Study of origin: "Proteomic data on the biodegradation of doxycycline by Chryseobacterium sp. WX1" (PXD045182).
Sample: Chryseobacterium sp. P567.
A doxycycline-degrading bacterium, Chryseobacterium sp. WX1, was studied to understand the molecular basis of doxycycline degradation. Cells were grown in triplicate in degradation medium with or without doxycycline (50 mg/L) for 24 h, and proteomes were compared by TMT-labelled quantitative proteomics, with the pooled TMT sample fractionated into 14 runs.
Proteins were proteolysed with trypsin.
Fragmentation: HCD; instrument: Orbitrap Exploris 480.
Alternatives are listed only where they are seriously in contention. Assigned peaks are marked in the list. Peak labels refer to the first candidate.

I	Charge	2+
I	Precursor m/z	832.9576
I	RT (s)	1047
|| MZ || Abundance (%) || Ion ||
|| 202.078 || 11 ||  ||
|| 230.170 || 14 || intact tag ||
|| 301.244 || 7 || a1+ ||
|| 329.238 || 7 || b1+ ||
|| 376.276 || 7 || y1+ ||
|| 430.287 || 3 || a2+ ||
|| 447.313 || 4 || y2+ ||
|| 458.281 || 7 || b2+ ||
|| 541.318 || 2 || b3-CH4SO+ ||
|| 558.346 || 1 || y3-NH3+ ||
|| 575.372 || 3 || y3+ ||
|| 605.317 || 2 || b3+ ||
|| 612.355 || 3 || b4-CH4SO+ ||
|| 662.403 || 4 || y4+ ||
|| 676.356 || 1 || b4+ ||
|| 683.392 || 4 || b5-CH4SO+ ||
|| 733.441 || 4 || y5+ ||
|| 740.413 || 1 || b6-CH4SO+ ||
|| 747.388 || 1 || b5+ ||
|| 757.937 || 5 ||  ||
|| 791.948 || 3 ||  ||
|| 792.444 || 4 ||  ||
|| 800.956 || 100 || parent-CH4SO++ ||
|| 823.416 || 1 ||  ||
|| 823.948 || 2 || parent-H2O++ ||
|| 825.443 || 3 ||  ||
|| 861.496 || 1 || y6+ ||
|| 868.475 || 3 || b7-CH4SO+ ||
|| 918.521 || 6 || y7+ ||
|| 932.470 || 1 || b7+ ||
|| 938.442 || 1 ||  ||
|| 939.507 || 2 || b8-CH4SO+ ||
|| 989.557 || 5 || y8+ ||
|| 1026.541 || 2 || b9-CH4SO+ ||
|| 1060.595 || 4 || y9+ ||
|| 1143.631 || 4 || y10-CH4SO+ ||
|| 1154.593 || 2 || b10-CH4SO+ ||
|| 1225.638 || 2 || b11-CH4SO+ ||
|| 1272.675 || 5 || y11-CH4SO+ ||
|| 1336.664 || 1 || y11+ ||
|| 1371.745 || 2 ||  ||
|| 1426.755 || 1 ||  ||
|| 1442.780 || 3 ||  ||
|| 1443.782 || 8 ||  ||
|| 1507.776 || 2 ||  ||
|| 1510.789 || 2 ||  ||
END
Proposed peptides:
1) [+229.1629]-VEM[+15.9949]AAGQASQAK[+229.1629]	99%
Chemical formula: C64[13C]8H123N17[15N]2O23S | Precursor error: +2.2 ppm | Measured neutral mass: 1663.901 Da | Residues the ladder does not order: none